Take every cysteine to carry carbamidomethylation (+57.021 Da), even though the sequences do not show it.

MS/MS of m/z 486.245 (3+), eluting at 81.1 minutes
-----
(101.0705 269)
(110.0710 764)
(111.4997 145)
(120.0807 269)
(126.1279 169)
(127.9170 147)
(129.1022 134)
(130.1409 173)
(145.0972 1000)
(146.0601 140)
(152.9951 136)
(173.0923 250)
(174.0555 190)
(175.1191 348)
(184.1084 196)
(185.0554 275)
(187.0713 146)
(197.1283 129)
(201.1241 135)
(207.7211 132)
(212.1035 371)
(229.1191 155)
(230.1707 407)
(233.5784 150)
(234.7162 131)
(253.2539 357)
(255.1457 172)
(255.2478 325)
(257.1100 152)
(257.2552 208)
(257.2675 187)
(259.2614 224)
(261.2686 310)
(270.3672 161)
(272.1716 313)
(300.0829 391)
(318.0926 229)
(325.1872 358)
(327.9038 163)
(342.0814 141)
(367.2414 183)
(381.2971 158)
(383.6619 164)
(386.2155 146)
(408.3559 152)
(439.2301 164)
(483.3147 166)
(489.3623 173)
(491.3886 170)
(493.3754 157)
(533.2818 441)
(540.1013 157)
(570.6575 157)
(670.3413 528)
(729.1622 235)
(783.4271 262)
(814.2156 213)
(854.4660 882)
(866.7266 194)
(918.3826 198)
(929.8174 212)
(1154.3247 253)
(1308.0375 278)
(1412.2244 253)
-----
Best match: TADSDIALHFNPR
Match confidence: 99%
Modified residues: none; Calculated mass: 1455.7106 Da; Matched intensity: 38%; Bonds covered: 8 of 12; Precursor neutral mass: 1455.713 Da; Termini: one end was not made by the enzyme; Residues the ladder does not order: T1-A2, D3-I6
Interpreted peaks:
145.0972: a2
854.4660: y7
110.0710: immonium H
670.3413: y5
533.2818: y4
300.0829: internal-DSD-H2O
175.1191: y1
272.1716: y2
120.0807: immonium F
783.4271: y6
173.0923: b2
318.0926: internal-DSD
255.1457: y2-NH3
386.2155: y3

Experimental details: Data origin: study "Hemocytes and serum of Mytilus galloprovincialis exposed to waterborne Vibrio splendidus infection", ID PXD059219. The sample was obtained from Mytilus galloprovincialis. Sample conditions: run type: fraction series; material: hemocytes; tmt mix: 5 control and 5 Vibrio splendidus infected pools; fraction: high pH fraction 2. enzyme=trypsin. What were the spectra measured on? LTQ Orbitrap Elite.